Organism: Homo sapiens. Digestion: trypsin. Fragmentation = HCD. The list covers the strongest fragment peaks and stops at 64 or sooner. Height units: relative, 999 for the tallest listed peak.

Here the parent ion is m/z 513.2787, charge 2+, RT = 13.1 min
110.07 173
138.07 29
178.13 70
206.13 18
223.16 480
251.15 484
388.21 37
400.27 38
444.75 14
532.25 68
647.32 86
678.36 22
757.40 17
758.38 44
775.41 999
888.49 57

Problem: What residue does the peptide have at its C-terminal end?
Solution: Lysine, symbol K.

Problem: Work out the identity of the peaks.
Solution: [(400.27, "y3"), (678.36, "y5"), (775.41, "y6"), (388.21, "y6²⁺"), (888.49, "y7"), (444.75, "y7²⁺"), (251.15, "b2"), (757.40, "y6-H2O"), (758.38, "y6-NH3"), (223.16, "a2"), (532.25, "internal PYDR"), (110.07, "H immonium")]

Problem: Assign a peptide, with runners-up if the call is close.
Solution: HLPYDRPK, probability 98%

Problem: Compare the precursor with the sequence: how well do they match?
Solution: The expected m/z is 513.2800, making the error -2.5 ppm.

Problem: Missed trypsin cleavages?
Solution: Missed sites: 0.

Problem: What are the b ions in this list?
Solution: b2.

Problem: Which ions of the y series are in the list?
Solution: y3, y5, y6 and y7.